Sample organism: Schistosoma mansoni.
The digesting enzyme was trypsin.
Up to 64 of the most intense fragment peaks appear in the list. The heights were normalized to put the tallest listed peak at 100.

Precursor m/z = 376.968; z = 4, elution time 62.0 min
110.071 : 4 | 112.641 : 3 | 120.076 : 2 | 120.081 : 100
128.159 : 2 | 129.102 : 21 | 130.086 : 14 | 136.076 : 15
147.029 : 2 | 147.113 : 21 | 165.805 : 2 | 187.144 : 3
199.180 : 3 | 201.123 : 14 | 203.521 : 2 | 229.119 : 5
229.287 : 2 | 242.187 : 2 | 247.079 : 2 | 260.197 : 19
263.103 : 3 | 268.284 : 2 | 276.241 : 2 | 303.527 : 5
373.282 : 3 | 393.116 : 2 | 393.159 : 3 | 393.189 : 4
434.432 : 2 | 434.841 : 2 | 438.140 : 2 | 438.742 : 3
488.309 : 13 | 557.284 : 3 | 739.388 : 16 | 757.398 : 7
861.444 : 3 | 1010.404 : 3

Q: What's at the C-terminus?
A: That is lysine (K).

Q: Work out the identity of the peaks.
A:
m/z 147.113: y1
m/z 260.197: y2
m/z 373.282: y3
m/z 187.144: y3^2
m/z 488.309: y4
m/z 557.284: b4
m/z 757.398: b6
m/z 129.102: y1-H2O
m/z 130.086: y1-NH3
m/z 242.187: y2-H2O
m/z 120.081: b2-H2O^2
m/z 739.388: b6-H2O
m/z 201.123: internal-VT
m/z 229.119: internal-DI
m/z 263.103: internal-FD
m/z 110.071: imm H
m/z 136.076: imm Y

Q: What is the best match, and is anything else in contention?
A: KQHYVTIFDILK
Conf.: very strong
Next best: n/a